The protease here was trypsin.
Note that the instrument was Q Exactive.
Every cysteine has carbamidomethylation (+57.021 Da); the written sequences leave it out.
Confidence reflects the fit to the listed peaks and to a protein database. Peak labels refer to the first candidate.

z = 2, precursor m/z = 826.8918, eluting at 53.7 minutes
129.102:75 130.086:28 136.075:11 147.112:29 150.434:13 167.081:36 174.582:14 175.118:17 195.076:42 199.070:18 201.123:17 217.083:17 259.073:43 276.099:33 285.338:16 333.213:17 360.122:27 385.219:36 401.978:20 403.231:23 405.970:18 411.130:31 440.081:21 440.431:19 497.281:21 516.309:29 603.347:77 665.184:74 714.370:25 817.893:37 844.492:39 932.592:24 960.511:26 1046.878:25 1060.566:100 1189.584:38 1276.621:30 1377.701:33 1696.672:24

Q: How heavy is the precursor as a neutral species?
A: The m/z less the proton mass (1.00728), all multiplied by 2, is 1651.769 Da.

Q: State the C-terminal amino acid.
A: Lysine, K.

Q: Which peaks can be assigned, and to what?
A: 147.112 y1 +K, 403.231 y3 +QQ, 516.309 y4 +L, 603.347 y5 +S, 844.492 y7 +LQ, 1060.566 y9 +TD, 1189.584 y10 +E, 1276.621 y11 +S, 1377.701 y12 +T, 276.099 b2 +QM(+15.99), 129.102 y1-H2O, 130.086 y1-NH3, 385.219 y3-H2O, 714.370 y6-NH3, 259.073 b2-NH3, 360.122 b3-NH3, 817.893 parent-H2O^2+, 199.070 SE-H2O internal, 201.123 SL internal, 217.083 SE internal

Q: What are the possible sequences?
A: {"QM(+15.99)TSETDLQSLQQK": "firm, 99%"}

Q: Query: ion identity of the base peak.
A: Ion y9 is the peak at m/z 1060.566: the last 9 residues (TDLQSLQQK), charge 1+.

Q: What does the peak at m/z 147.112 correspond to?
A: mz=147.112; ion=y1; description=the last residue (K), charge 1+